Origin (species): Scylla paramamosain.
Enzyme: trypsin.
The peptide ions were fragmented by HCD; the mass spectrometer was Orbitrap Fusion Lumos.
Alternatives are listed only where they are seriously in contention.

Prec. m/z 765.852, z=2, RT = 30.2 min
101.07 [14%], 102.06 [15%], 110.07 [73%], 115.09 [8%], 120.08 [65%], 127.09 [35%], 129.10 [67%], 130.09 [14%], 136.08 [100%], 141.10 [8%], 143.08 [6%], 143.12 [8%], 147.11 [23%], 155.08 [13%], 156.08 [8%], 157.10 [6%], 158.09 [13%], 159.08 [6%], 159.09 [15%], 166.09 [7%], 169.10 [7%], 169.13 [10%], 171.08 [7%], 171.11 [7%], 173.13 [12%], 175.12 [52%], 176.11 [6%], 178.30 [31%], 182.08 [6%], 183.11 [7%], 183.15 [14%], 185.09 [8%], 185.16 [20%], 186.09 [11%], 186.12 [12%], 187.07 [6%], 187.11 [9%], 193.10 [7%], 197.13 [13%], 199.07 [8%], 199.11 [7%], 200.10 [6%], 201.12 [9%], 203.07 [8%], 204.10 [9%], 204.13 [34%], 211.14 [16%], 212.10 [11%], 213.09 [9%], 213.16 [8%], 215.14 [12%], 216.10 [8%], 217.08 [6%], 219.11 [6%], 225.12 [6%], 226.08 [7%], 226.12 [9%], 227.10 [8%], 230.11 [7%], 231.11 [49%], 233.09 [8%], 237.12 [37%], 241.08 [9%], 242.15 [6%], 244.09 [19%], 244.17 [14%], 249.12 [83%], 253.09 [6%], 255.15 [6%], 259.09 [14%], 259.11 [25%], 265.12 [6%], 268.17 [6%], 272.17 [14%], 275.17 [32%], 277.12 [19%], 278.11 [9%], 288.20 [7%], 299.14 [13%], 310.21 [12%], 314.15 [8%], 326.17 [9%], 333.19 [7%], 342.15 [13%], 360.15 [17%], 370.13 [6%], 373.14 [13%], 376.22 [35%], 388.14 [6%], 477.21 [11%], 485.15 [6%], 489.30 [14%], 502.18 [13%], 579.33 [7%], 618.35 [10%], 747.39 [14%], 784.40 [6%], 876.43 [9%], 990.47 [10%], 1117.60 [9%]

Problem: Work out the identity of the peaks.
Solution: 102.06 a1, 120.08 imm(F), 129.10 y1-H2O, 130.09 y1-NH3, 136.08 imm(Y), 147.11 y1, 186.12 y2-H2O, 187.11 y2-NH3, 204.13 y2, 212.10 int TAG-H2O, 230.11 int TAG, 249.12 a2, 259.11 b2-H2O, 275.17 y3, 277.12 b2, 360.15 b3-H2O, 370.13 int EEE-H2O, 373.14 int NEE, 376.22 y4, 388.14 int EEE, 489.30 y5, 502.18 int NEEE, 618.35 y6, 747.39 y7, 876.43 y8, 990.47 y9

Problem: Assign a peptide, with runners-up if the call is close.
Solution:
1) EFTYNEEELTAGK	confident, 99%

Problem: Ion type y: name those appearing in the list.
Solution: y1, y2, y3, y4, y5, y6, y7, y8 and y9.

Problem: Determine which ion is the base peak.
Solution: The peak at m/z 136.08 is assigned to imm(Y), which represents the immonium ion of tyrosine.